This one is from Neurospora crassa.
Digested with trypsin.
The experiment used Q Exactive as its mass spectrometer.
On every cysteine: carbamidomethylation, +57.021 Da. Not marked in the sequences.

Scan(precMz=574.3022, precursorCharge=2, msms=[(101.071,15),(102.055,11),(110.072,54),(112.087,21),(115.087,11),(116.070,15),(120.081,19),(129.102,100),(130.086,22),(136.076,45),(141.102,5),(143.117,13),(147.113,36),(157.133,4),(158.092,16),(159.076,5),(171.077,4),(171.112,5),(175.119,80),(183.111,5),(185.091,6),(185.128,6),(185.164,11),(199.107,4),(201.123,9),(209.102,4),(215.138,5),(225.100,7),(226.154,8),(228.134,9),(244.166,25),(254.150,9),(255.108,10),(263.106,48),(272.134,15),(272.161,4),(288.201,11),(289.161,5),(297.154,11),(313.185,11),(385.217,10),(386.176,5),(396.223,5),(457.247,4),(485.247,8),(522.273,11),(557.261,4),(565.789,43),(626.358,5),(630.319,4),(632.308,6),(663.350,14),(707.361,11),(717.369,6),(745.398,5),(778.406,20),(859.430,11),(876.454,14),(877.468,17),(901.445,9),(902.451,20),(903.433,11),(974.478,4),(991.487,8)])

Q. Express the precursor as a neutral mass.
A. First m/z − 1.00728, then × 2: 1146.590 Da.

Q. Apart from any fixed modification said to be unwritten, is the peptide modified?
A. None to report.

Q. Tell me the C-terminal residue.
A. That is arginine (R).

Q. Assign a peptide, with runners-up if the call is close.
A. RDNVFLNNR, 0.99

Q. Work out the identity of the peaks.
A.
  175.119 y1+
  565.789 precursor-NH3++
  112.087 R-NH3 immonium
  120.081 F immonium
  158.092 y1-NH3+
  272.134 b2+
  663.350 y5+
  876.454 y7+
  859.430 b7+
  255.108 b2-NH3+
  485.247 b4+
  991.487 y8+
  632.308 b5+
  289.161 y2+
  386.176 b3+
  745.398 b6+
  974.478 y8-NH3+
  457.247 a4+

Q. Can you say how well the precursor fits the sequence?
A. The calculated m/z is 574.3020, so the error is +0.4 ppm.

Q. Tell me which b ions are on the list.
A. b2, b3, b4, b5, b6 and b7.

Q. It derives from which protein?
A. Uncharacterized protein (NCU06446, Q7RYX1), residues 141 to 149.